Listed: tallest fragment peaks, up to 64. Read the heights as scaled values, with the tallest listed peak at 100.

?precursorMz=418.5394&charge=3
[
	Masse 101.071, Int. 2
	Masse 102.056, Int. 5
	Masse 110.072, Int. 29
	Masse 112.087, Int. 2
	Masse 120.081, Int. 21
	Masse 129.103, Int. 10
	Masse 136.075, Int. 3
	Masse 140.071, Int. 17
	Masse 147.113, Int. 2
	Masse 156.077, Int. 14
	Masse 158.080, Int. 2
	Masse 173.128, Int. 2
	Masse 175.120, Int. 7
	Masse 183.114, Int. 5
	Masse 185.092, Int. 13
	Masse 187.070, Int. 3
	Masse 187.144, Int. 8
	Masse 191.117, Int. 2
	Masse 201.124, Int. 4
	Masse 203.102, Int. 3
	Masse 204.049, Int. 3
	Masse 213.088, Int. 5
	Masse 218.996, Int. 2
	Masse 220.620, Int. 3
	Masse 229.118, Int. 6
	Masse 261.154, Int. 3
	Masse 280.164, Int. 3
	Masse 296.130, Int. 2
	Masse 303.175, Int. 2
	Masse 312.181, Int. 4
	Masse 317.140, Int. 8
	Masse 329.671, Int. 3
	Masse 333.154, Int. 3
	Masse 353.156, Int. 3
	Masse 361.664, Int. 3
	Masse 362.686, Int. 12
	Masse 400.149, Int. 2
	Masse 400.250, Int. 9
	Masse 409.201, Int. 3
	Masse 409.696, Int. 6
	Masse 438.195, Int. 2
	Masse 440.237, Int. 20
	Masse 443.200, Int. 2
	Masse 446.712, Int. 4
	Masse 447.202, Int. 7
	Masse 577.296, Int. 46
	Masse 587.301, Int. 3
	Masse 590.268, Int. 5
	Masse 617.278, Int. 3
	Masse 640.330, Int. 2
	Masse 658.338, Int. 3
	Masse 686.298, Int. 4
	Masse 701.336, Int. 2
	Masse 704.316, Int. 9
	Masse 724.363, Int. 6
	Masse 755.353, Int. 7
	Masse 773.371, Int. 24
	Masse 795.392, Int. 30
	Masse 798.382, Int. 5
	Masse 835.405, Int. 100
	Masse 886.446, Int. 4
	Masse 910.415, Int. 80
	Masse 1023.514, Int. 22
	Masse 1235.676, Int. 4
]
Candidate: ETIDAFHQRH
Conf.: confident
Calculated monoisotopic mass: 1252.5949 Da
Precursor error: +1.2 ppm
Bond coverage: 6 of 9
Source protein: FYVE, RhoGEF and PH domain-containing protein 4 (FGD4, Q96M96)
Order taken from the database: E1-T2, I3-A5
Annotated peaks:
[
	Masse 101.071, Int. 2 "immonium Q"
	Masse 102.056, Int. 5 "a1"
	Masse 110.072, Int. 29 "immonium H"
	Masse 112.087, Int. 2 "immonium R-NH3"
	Masse 120.081, Int. 21 "immonium F"
	Masse 129.103, Int. 10 "n/a"
	Masse 136.075, Int. 3 "n/a"
	Masse 140.071, Int. 17 "n/a"
	Masse 147.113, Int. 2 "n/a"
	Masse 156.077, Int. 14 "y1"
	Masse 158.080, Int. 2 "n/a"
	Masse 173.128, Int. 2 "n/a"
	Masse 175.120, Int. 7 "n/a"
	Masse 183.114, Int. 5 "n/a"
	Masse 185.092, Int. 13 "n/a"
	Masse 187.070, Int. 3 "int DA"
	Masse 187.144, Int. 8 "n/a"
	Masse 191.117, Int. 2 "n/a"
	Masse 201.124, Int. 4 "int ID-CO"
	Masse 203.102, Int. 3 "a2"
	Masse 204.049, Int. 3 "n/a"
	Masse 213.088, Int. 5 "b2-H2O"
	Masse 218.996, Int. 2 "n/a"
	Masse 220.620, Int. 3 "y3++"
	Masse 229.118, Int. 6 "int ID"
	Masse 261.154, Int. 3 "n/a"
	Masse 280.164, Int. 3 "n/a"
	Masse 296.130, Int. 2 "n/a"
	Masse 303.175, Int. 2 "n/a"
	Masse 312.181, Int. 4 "y2"
	Masse 317.140, Int. 8 "n/a"
	Masse 329.671, Int. 3 "n/a"
	Masse 333.154, Int. 3 "n/a"
	Masse 353.156, Int. 3 "n/a"
	Masse 361.664, Int. 3 "n/a"
	Masse 362.686, Int. 12 "y5++"
	Masse 400.149, Int. 2 "n/a"
	Masse 400.250, Int. 9 "n/a"
	Masse 409.201, Int. 3 "n/a"
	Masse 409.696, Int. 6 "n/a"
	Masse 438.195, Int. 2 "n/a"
	Masse 440.237, Int. 20 "y3"
	Masse 443.200, Int. 2 "n/a"
	Masse 446.712, Int. 4 "y7-H2O++"
	Masse 447.202, Int. 7 "y7-NH3++"
	Masse 577.296, Int. 46 "y4"
	Masse 587.301, Int. 3 "n/a"
	Masse 590.268, Int. 5 "n/a"
	Masse 617.278, Int. 3 "n/a"
	Masse 640.330, Int. 2 "n/a"
	Masse 658.338, Int. 3 "n/a"
	Masse 686.298, Int. 4 "n/a"
	Masse 701.336, Int. 2 "n/a"
	Masse 704.316, Int. 9 "n/a"
	Masse 724.363, Int. 6 "y5"
	Masse 755.353, Int. 7 "n/a"
	Masse 773.371, Int. 24 "n/a"
	Masse 795.392, Int. 30 "n/a"
	Masse 798.382, Int. 5 "n/a"
	Masse 835.405, Int. 100 "n/a"
	Masse 886.446, Int. 4 "n/a"
	Masse 910.415, Int. 80 "n/a"
	Masse 1023.514, Int. 22 "y8"
	Masse 1235.676, Int. 4 "n/a"
]

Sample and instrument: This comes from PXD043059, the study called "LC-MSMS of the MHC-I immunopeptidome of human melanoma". Organism(s): Homo sapiens. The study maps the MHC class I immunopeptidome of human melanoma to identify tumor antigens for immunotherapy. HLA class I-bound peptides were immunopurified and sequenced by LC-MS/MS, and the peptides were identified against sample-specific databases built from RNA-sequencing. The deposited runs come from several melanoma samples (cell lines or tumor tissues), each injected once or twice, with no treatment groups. Sample conditions: extract: MHC class I immunoprecipitated peptides. Which protease was used? None; the peptides were measured undigested. Measurements were performed with orbitrap as the instrument.